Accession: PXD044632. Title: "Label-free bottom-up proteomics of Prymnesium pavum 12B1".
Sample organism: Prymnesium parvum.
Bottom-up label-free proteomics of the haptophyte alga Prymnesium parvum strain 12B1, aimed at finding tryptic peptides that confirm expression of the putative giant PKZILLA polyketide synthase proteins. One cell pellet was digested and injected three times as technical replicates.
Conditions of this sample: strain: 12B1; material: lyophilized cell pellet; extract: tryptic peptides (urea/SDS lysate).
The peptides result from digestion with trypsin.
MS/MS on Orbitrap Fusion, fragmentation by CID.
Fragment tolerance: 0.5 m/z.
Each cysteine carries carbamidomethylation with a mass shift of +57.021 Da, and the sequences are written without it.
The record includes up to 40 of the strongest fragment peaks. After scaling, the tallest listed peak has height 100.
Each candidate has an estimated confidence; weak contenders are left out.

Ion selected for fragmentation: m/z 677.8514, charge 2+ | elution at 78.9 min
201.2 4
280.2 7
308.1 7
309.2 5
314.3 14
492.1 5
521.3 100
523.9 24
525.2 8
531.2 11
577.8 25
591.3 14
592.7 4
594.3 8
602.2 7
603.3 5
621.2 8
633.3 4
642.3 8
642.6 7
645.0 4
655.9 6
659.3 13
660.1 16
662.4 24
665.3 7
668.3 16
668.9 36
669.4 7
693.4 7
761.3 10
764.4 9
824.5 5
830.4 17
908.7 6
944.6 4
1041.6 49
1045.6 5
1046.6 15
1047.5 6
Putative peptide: SLLPNPMAPASEK - high, 99%
Formula: C59H99N15O19S
Calculated monoisotopic mass: 1353.6962 Da
Error: -5.9 ppm
Bonds covered: 6 of 12
Taxon: Prymnesium parvum
Residues the ladder does not order: S1-L2, P6-M7, P9-K13
Peak assignments: y5 531.2, y6 +A 602.2, y8 +PM 830.4, y9 +N 944.6, y10 +P 1041.6, y10^2+ 521.3, y11^2+ +L 577.8, b2 +SL 201.2, b3 +L 314.3, b5 +PN 525.2, b8 +PMA 824.5, parent-18^2+ 668.9